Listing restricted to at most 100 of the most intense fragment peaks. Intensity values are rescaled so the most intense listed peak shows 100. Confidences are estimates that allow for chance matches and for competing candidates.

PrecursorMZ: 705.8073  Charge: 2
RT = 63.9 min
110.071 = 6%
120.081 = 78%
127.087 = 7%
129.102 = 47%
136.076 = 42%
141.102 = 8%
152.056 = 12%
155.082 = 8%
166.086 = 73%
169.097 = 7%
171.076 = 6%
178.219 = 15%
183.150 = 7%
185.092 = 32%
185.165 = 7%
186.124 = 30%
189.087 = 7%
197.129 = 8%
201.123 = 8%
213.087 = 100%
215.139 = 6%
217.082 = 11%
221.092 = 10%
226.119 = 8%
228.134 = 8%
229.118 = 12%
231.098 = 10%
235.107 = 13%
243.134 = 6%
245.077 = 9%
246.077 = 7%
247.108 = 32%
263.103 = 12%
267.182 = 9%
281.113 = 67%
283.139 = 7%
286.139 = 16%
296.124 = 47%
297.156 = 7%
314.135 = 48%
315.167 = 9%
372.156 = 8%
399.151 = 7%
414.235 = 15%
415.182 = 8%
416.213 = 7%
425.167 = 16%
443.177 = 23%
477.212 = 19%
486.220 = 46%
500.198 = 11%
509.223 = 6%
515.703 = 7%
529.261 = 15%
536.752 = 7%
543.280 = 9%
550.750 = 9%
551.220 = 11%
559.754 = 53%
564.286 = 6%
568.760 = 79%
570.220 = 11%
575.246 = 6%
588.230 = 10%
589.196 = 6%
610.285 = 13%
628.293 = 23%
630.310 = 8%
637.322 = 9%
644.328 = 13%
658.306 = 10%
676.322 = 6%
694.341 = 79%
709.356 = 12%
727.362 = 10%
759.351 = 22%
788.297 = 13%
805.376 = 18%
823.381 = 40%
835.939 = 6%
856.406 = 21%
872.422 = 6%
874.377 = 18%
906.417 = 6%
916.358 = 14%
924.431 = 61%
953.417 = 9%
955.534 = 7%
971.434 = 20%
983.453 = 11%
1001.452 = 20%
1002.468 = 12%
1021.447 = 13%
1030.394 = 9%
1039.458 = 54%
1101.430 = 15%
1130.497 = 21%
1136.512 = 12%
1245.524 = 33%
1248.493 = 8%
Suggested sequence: (-17.03)-QYPDTEGKVEDF
Confidence: 99%
Could also be: none found
Mods: cyclisation to pyroglutamate on the N-terminus; Calculated mass: 1409.5987 Da; Precursor mass error: +1.0 ppm; Intensity explained: 66%; Bond coverage: 10 of 11; From protein: Glycine dehydrogenase (decarboxylating), mitochondrial (GLDC, P23378); Species: Homo sapiens; Order taken from the database: Q1-Y2
Peaks accounted for:
mz,ion
166.09,y1+ +F
281.11,y2+ +D
509.22,y4+ +VE
637.32,y5+ +K
694.34,y6+ +G
823.38,y7+ +E
924.43,y8+ +T
1039.46,y9+ +D
1136.51,y10+ +P
568.76,y10++
372.16,b3+ +(-17.03)-QYP
588.23,b5+ +DT
1001.45,b9+
1130.50,b10+ +E
1245.52,b11+ +D
263.10,y2-H2O+
805.38,y7-H2O+
906.42,y8-H2O+
1021.45,y9-H2O+
559.75,y10-H2O++
570.22,b5-H2O+
983.45,b9-H2O+
247.11,a2+
185.09,internal PD-CO
186.12,internal GK
189.09,internal DT-CO
201.12,internal VE-CO
213.09,internal PD
217.08,internal DT
229.12,internal VE
231.10,internal TE
245.08,internal ED
296.12,internal PDT-H2O
297.16,internal EGK-H2O
314.14,internal PDT
315.17,internal EGK
414.24,internal EGKV
416.21,internal TEGK
443.18,internal PDTE
500.20,internal PDTEG
628.29,internal PDTEGK
120.08,immonium F
136.08,immonium Y

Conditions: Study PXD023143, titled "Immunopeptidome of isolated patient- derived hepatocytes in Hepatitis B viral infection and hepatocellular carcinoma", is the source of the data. Sample origin: Homo sapiens. Recorded for this sample: extract: HLA-I bound peptides (immunoprecipitation). No digest: the peptides were measured without adding a protease. Data were collected with HCD fragmentation on Orbitrap Fusion Lumos.